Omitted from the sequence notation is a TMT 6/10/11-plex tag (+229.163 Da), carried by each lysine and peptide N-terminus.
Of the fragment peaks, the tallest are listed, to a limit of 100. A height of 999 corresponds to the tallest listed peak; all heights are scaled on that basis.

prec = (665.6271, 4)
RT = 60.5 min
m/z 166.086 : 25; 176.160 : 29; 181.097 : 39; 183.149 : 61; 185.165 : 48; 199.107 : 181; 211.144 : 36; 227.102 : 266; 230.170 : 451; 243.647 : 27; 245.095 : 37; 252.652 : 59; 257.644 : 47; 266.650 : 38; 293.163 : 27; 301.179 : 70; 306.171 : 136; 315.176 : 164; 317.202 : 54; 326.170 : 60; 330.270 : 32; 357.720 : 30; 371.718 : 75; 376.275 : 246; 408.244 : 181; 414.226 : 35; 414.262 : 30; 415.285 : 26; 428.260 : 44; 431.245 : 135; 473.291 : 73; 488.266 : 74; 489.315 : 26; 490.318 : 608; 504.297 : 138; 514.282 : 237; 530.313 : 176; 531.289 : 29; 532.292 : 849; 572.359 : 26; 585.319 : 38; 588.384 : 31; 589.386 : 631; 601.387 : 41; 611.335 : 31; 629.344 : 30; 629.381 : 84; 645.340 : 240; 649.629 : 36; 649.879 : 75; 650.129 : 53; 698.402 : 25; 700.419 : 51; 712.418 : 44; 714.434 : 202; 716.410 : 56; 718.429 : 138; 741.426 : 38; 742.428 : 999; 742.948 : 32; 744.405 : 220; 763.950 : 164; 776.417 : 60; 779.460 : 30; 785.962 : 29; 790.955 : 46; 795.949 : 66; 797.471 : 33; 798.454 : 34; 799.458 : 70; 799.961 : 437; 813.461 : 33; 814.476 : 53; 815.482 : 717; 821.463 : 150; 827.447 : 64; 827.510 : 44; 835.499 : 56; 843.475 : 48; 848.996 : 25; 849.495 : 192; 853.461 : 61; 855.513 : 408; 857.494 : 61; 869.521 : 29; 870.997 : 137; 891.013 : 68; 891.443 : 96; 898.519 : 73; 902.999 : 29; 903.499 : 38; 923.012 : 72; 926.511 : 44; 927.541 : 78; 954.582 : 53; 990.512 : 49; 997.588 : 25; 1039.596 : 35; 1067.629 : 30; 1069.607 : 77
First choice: SNTPILVDGKDVM(ox)PEVNK
Probability: 0.99
Next best: nothing close
Modifications: oxidation on M13 | Elemental formula: C108[13C]12H202N25[15N]3O36S | Calculated monoisotopic mass: 2658.4871 Da | Matched intensity: 78% | Bonds covered: 15 of 17 | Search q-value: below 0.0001 | Taxon: Equus caballus | Measured neutral mass: 2658.479 Da | Stretches of unproven order: G9-D11
Matched peaks: 376.275 (y1), 490.318 (y2), 589.386 (y3), 718.429 (y4), 815.482 (y5), 408.244 (y5++), 795.949 (y10++), 853.461 (y11++), 902.999 (y12++), 317.202 (b1), 431.245 (b2), 532.292 (b3), 629.344 (b4), 742.428 (b5), 855.513 (b6), 954.582 (b7), 1069.607 (b8), 799.961 (b11++), 849.495 (b12++), 923.012 (b13++), 473.291 (y2-NH3), 572.359 (y3-NH3), 700.419 (y4-H2O), 797.471 (y5-H2O), 798.454 (y5-NH3), 898.519 (y6-CH4SO), 997.588 (y7-CH4SO), 763.950 (y10-CH4SO++), 821.463 (y11-CH4SO++), 870.997 (y12-CH4SO++), 514.282 (b3-H2O), 611.335 (b4-H2O), 790.955 (b11-H2O++), 504.297 (a3), 714.434 (a5), 649.629 (precursor-CH4SO++++), 181.097 (int. TP-H2O), 183.149 (int. PI-CO), 199.107 (int. TP), 211.144 (int. PI), 227.102 (int. PE), 245.095 (int. M(ox)P), 326.170 (int. PEV), 415.285 (int. GK), 530.313 (int. DGK), 629.381 (int. VDGK), 645.340 (int. DGKD), 230.170 (whole tag), 649.879 (precursor-CH4SO++++ iso1), 650.129 (precursor-CH4SO++++ iso2), 903.499 (y12++ iso1)

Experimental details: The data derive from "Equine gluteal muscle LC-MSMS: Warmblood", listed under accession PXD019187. The sample was taken from Equus caballus. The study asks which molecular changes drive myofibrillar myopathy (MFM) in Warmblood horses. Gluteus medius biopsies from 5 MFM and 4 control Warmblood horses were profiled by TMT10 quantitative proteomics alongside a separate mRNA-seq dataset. Snap-frozen gluteal muscle in RIPA buffer; FASP trypsin digest; C18 desalting; TMT10 labelling, pooled; OFFGEL fractionation into 12 fractions; EASY-nLC 1200 C18 nano-LC; Q Exactive HF-X, top 20 HCD. Sample conditions: strain: Warmblood; material: gluteus medius muscle; mixed groups: myofibrillar myopathy and control horses in one TMT10 set; extract: RIPA buffer protein extract, tryptic peptides. Enzyme: trypsin.